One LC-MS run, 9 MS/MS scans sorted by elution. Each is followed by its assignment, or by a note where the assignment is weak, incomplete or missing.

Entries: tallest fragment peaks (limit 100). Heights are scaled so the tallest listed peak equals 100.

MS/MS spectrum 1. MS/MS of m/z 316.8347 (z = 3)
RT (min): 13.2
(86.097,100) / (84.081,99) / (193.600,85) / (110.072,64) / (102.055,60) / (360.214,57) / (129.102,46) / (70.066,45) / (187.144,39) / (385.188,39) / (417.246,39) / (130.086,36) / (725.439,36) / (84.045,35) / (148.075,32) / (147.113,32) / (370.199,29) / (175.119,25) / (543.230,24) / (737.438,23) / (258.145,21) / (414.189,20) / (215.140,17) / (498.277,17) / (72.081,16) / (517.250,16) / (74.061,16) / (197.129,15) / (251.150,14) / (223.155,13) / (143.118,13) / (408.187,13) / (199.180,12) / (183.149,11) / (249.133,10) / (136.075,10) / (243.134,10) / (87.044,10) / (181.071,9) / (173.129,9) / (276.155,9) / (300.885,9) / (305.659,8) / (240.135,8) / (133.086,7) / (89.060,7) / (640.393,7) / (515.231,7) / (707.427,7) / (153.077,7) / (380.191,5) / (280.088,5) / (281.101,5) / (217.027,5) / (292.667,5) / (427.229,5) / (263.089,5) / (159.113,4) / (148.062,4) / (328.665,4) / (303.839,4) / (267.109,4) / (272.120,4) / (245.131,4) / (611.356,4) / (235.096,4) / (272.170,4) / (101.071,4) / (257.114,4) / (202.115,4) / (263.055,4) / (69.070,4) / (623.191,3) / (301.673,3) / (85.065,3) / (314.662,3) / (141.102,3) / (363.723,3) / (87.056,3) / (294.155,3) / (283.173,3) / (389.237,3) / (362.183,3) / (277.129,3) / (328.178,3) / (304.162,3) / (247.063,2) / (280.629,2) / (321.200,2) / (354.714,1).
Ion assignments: nothing assigned
Candidates, best first: none found

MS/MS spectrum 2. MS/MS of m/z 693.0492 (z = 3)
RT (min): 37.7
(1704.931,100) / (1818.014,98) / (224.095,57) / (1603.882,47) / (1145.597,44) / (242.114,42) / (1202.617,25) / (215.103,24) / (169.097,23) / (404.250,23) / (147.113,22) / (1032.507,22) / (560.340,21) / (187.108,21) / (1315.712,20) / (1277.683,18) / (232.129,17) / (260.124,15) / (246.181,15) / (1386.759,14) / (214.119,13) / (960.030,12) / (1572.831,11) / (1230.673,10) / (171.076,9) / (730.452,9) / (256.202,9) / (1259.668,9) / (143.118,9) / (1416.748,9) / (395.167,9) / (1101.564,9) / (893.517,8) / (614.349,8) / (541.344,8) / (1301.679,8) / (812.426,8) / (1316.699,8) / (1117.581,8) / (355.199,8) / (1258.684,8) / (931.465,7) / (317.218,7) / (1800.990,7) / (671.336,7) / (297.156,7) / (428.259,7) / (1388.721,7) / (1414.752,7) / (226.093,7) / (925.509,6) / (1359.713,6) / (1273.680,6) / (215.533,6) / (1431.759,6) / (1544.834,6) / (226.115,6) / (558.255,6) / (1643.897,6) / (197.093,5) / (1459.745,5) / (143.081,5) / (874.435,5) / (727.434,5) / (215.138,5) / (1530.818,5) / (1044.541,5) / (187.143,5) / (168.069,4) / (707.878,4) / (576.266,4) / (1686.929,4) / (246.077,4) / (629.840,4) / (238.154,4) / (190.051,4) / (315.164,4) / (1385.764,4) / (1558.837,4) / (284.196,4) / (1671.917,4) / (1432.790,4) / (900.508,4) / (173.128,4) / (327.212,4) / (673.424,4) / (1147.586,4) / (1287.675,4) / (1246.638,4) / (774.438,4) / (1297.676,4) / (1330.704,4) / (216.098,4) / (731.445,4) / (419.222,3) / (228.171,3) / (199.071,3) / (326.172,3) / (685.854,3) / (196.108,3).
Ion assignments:
147.113  y1
246.181  y2
317.218  y3
404.250  y4
560.340  y6
673.424  y7
730.452  y8
893.517  y9
1277.683  y13
1603.882  y16
1704.931  y17
1818.014  y18
960.030  y19(2+)
260.124  b2
228.171  y2-18
1259.668  y13-18
1416.748  y14-17
1686.929  y17-18
1800.990  y18-17
900.508  y18-18(2+)
242.114  b2-18
355.199  b3-18
232.129  a2
169.097  VS-18 internal
187.108  VS internal
187.143  TL-28 internal
215.138  TL internal
315.164  GVSA internal
327.212  GLR internal
428.259  TGLR internal
Candidates, best first:
- [+57.0215]-TTLTGLRPGTEYGIGVSAVK	good, 90%
Bond coverage: 13 of 19
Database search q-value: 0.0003
Protein: Tenascin (Tnc, Q80YX1)
Species: Mus musculus

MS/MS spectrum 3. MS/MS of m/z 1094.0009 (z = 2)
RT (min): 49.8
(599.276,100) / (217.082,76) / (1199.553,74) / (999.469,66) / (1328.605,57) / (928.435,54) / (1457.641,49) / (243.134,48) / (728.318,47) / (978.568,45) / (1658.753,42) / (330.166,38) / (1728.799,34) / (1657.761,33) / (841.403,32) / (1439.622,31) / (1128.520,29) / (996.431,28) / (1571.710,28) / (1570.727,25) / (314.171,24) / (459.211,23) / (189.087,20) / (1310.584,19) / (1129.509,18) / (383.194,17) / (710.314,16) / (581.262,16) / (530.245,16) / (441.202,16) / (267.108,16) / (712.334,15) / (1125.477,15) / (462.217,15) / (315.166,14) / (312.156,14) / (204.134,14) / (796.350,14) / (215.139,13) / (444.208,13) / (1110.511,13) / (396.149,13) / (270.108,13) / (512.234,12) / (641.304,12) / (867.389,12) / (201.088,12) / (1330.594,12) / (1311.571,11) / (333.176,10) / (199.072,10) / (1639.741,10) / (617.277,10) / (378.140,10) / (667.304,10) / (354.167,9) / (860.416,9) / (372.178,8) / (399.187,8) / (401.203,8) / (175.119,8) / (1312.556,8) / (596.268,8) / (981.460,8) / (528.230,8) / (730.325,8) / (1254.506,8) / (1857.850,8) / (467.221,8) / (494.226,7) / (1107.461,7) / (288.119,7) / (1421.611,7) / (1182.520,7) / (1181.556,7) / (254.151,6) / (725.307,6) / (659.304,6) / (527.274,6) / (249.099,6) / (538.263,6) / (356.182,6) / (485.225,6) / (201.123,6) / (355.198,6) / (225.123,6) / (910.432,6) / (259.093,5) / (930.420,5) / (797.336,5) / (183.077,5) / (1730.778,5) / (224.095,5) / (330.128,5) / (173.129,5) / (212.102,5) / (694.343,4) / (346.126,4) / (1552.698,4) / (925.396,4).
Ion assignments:
204.134  y2
333.176  y3
462.217  y4
599.276  y5
728.318  y6
841.403  y7
928.435  y8
999.469  y9
1128.520  y10
1199.553  y11
1328.605  y12
1457.641  y13
1570.727  y14
1657.761  y15
1728.799  y16
1857.850  y17
217.082  b2
330.166  b3
459.211  b4
530.245  b5
617.277  b6
315.166  y3-18
444.208  y4-18
581.262  y5-18
710.314  y6-18
910.432  y8-18
981.460  y9-18
1110.511  y10-18
1181.556  y11-18
1182.520  y11-17
1310.584  y12-18
1311.571  y12-17
1439.622  y13-18
1552.698  y14-18
1639.741  y15-18
199.072  b2-18
312.156  b3-18
441.202  b4-18
512.234  b5-18
1571.710  b15-17
189.087  a2
173.129  SL-28 internal
201.088  Q[+0.9840]A internal
201.123  SL internal
215.139  EL-28 internal
225.123  EL-18 internal
243.134  EL internal
249.099  EH-18 internal
259.093  EE internal
267.108  EH internal
270.108  Q[+0.9840]AS-18 internal
288.119  Q[+0.9840]AS internal
314.171  LQ[+0.9840]A internal
330.128  EEA internal
354.167  ELQ[+0.9840]-18 internal
372.178  ELQ[+0.9840] internal
378.140  EHE-18 internal
396.149  EHE internal
401.203  LQ[+0.9840]AS internal
1658.753  y15+i
Candidates, best first:
- SELQ[+0.9840]ASLEEAEASLEHEEGK	firm, 99%
Bond coverage: 17 of 19
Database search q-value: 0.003
Protein: Myosin-4 (Myh4, Q5SX39)
Species: Mus musculus

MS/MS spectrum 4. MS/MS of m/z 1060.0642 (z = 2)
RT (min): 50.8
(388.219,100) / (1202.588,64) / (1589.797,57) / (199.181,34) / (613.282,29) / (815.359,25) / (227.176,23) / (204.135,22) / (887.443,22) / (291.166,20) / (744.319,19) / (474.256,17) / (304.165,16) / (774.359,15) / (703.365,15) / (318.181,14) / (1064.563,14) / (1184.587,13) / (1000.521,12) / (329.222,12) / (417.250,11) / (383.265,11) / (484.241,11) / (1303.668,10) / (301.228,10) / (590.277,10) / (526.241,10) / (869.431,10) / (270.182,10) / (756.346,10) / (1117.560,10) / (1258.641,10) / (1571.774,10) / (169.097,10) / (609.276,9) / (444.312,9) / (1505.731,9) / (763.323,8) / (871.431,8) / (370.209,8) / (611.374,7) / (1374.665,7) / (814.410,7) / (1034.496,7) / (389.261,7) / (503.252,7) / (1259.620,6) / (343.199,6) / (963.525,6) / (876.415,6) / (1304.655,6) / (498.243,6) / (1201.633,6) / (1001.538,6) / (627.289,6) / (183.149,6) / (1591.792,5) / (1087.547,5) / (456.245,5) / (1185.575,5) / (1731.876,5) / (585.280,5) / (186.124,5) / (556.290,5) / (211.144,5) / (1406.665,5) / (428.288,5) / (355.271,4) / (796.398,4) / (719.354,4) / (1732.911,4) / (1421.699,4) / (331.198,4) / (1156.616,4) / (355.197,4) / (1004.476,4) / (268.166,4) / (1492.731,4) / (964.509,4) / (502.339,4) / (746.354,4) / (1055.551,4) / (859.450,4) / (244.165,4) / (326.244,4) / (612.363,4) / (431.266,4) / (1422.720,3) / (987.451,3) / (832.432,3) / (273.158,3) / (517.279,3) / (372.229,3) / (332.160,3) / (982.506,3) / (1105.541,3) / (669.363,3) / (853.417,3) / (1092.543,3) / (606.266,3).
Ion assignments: nothing assigned
Candidates, best first: unidentified

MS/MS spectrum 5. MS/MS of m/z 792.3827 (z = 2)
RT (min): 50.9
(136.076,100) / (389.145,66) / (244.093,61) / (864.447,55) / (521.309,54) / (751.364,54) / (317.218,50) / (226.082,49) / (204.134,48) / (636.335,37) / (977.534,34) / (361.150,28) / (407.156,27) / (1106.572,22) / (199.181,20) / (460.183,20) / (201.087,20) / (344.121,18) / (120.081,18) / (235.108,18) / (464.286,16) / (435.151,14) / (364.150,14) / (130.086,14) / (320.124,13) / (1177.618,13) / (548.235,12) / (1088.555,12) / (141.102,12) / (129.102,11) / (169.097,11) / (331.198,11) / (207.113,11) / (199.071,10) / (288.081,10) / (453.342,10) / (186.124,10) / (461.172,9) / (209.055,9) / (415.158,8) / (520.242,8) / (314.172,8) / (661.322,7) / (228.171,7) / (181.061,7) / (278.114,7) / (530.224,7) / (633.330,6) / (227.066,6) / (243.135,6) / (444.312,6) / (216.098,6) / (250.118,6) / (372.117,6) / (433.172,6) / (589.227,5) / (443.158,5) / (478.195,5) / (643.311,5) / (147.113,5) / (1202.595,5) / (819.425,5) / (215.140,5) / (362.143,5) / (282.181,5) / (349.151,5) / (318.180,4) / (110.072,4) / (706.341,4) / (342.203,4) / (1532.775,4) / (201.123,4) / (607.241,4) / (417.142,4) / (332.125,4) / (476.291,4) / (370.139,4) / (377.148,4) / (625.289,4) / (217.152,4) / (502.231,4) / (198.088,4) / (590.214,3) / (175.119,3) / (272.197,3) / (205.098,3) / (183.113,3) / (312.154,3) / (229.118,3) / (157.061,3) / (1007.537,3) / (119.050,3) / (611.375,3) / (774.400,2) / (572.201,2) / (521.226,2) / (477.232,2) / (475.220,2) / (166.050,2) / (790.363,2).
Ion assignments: nothing assigned
Candidates, best first: unknown

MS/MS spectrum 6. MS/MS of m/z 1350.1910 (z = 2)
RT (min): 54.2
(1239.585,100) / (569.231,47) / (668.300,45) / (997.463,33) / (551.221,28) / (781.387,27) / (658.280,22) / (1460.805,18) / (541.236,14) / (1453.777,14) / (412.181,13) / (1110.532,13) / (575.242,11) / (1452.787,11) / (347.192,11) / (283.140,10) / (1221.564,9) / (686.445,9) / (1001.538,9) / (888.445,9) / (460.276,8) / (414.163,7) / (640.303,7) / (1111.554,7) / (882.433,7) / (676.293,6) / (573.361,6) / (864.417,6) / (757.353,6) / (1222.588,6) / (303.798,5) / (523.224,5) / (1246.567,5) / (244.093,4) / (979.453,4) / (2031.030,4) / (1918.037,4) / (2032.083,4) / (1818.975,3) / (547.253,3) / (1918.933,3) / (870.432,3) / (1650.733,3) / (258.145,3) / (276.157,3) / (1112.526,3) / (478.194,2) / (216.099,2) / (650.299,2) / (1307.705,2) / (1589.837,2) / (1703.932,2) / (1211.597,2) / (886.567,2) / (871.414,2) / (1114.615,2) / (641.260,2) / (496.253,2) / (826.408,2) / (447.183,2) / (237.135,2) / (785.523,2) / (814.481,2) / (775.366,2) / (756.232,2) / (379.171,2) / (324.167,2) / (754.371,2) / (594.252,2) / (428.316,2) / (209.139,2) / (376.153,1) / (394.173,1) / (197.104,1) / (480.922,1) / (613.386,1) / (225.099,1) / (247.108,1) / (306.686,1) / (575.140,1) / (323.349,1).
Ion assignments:
276.157  y2
347.192  y3
460.276  y4
573.361  y5
686.445  y6
785.523  y7
886.567  y8
1460.805  y13
1589.837  y14
2032.083  y18
244.093  b2
569.231  b5
668.300  b6
781.387  b7
882.433  b8
997.463  b9
1110.532  b10
1239.585  b11
258.145  y2-18
414.163  b4-18
551.221  b5-18
650.299  b6-18
864.417  b8-18
979.453  b9-18
1221.564  b11-18
1111.554  b20-18(2+)
216.099  a2
541.236  a5
640.303  a6
1211.597  a11
197.104  SH-28 internal
209.139  HV-28 internal
225.099  SH internal
237.135  HV internal
283.140  PGQ internal
324.167  SHV internal
412.181  EPGQ internal
478.194  GQEY internal
676.293  PGQEYT internal
Candidates, best first:
- [+57.0215]-DATSHVLTDLEPGQEYTVLLIAEK	fair, 75%

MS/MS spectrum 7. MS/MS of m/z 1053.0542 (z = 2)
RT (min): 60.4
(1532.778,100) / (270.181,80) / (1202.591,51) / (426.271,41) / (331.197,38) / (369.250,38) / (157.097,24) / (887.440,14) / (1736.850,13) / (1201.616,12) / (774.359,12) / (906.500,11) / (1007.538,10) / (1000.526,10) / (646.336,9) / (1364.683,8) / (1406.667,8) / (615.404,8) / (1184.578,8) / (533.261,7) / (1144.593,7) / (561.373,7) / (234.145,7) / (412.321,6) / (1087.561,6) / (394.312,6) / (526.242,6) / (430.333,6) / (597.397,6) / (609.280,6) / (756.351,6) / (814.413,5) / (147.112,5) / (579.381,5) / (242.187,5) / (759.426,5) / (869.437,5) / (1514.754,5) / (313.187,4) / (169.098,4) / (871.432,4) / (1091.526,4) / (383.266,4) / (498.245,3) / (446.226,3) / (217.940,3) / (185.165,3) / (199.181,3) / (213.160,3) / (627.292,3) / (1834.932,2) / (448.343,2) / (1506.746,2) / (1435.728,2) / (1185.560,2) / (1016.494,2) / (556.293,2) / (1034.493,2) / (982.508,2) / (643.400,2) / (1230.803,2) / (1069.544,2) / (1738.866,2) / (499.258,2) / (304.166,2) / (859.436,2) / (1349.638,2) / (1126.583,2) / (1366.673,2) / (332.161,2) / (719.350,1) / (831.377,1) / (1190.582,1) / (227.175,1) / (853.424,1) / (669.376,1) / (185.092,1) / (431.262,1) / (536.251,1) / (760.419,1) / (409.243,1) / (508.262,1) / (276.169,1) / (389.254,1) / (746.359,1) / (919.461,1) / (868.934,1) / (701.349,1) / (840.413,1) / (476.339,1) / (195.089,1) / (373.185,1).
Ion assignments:
147.112  y1
234.145  y2
331.197  y3
446.226  y4
533.261  y5
646.336  y6
759.426  y7
906.500  y8
1007.538  y9
1144.593  y10
1201.616  y11
1364.683  y12
1435.728  y13
1532.778  y14
840.413  y15(2+)
1736.850  y16
868.934  y16(2+)
157.097  b1
270.181  b2
369.250  b3
426.271  b4
313.187  y3-18
1126.583  y10-18
1184.578  y11-17
1514.754  y14-18
242.187  a2
169.098  PA internal
185.092  PS internal
185.165  IV-28 internal
195.089  GH internal
199.181  IL-28 internal
213.160  IV internal
227.175  IL internal
304.166  VGF internal
332.161  PAY internal
373.185  GFPA internal
526.242  PAYGH internal
627.292  PAYGHT internal
Candidates, best first:
- [+43.0058]-LIVGFPAYGHTFILSDPSK	good, 90%
Bond coverage: 18 of 18
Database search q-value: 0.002

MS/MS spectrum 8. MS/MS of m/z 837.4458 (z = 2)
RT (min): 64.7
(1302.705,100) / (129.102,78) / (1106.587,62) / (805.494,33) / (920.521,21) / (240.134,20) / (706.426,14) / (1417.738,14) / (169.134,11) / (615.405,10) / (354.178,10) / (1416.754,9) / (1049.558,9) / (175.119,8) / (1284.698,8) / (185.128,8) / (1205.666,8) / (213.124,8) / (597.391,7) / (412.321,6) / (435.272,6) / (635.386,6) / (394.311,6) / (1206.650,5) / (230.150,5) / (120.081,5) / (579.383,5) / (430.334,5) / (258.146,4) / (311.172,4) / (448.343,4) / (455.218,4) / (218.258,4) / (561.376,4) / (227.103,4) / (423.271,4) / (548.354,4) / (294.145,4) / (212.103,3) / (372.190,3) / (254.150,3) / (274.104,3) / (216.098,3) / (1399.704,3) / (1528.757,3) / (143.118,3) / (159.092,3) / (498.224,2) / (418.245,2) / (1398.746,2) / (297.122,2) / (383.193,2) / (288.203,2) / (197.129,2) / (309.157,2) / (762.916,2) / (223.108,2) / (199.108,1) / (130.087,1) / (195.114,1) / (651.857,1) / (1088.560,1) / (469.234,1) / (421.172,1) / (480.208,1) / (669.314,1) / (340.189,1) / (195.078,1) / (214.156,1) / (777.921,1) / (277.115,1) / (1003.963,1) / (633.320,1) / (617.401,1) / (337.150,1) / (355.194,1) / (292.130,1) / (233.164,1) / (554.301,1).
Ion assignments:
175.119  y1
288.203  y2
435.272  y3
548.354  y4
635.386  y5
706.426  y6
805.494  y7
920.521  y8
1049.558  y9
1106.587  y10
1302.705  y12
651.857  y12(2+)
1416.754  y13
258.146  b2
372.190  b3
418.245  y3-17
1284.698  y12-18
1398.746  y13-18
240.134  b2-18
354.178  b3-18
129.102  a1
230.150  a2
169.134  PV-28 internal
197.129  PV internal
212.103  NP internal
216.098  TN internal
254.150  PVG internal
311.172  NPV internal
383.193  PVGE internal
498.224  PVGED internal
120.081  immonium F
Candidates, best first:
- [+57.0215]-VTNPVGEDVASIFLR	fair, 70%

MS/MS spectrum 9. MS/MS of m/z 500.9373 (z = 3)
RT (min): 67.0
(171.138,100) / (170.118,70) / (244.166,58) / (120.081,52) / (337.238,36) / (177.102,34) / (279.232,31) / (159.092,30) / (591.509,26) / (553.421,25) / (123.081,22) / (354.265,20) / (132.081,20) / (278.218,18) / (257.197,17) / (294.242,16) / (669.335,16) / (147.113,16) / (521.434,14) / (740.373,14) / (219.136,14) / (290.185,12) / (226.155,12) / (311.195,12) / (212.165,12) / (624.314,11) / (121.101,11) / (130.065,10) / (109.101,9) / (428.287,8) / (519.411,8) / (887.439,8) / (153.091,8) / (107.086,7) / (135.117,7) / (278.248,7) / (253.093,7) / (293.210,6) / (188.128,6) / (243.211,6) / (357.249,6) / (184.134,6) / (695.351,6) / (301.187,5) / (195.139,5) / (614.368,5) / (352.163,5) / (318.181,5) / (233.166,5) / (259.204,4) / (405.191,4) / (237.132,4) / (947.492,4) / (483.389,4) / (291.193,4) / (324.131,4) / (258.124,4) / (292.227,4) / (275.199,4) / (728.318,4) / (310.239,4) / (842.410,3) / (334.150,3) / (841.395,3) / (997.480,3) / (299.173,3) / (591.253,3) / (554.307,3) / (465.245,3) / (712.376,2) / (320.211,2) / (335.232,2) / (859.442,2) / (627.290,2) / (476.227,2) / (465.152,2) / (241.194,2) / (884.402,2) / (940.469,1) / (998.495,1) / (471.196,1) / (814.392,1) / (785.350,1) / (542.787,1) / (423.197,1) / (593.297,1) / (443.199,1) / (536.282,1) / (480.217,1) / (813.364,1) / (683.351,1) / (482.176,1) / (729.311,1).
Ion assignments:
147.113  y1
244.166  y2
357.249  y3
428.287  y4
614.368  y5
947.492  y8
542.787  y9(2+)
318.181  b2
554.307  b4
669.335  b5
740.373  b6
887.439  b7
226.155  y2-18
299.173  y5-17(2+)
465.245  y8-18(2+)
177.102  a1
290.185  a2
712.376  a6
859.442  a7
324.131  HDA internal
352.163  VHD internal
405.191  AFW internal
423.197  VHDA internal
471.196  HDAF internal
476.227  AFWA internal
120.081  immonium F
159.092  immonium W
Candidates, best first:
- [+57.0215]-FLVHDAFWALPK	fair, 70%

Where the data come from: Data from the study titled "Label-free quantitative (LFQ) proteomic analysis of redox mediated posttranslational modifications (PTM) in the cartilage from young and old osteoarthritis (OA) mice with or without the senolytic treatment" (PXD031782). Organism(s): Mus musculus. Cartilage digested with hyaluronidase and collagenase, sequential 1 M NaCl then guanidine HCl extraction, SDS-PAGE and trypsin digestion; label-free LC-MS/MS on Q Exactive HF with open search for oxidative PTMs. Proteins were digested with trypsin. The peptides were measured on Q Exactive HF.